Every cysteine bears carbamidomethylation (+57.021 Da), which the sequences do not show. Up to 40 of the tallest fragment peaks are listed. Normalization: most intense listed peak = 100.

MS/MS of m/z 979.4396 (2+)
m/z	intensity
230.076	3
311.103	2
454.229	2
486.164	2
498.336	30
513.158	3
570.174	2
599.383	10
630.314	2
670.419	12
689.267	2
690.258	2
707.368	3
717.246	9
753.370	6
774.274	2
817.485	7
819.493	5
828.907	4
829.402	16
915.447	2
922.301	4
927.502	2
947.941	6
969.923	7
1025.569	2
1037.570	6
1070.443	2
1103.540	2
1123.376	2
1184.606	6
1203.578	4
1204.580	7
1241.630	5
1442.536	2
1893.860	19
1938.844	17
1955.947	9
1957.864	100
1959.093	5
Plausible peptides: {"YM(+15.99)DSGFGM(+15.99)GYFATPLIR": "99%"}
Calculated mass: 1956.8750 Da
Explained intensity: 59%
Cleavages seen: 10 of 16
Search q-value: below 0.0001
Precursor neutral mass: 1956.865 Da
Residues the ladder does not order: Y1-M2, D3-S4, G9-Y10, P14-R17
Identified fragments:
311.103,b2
498.336,y4
513.158,b4
570.174,b5
599.383,y5
670.419,y6
717.246,b6
774.274,b7
817.485,y7
1037.570,y9
1123.376,b10-H2O
1184.606,y10
1241.630,y11
1442.536,b13-H2O
1957.864,parent

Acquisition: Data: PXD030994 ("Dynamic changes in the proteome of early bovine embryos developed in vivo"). The specimen is from Bos taurus. Experimental condition: strain: Holstein (donor dams); material: pooled embryos; setting: developed in vivo; time: 8-12 cell stage. Enzyme used for proteolysis: trypsin. Spectra from timsTOF Pro.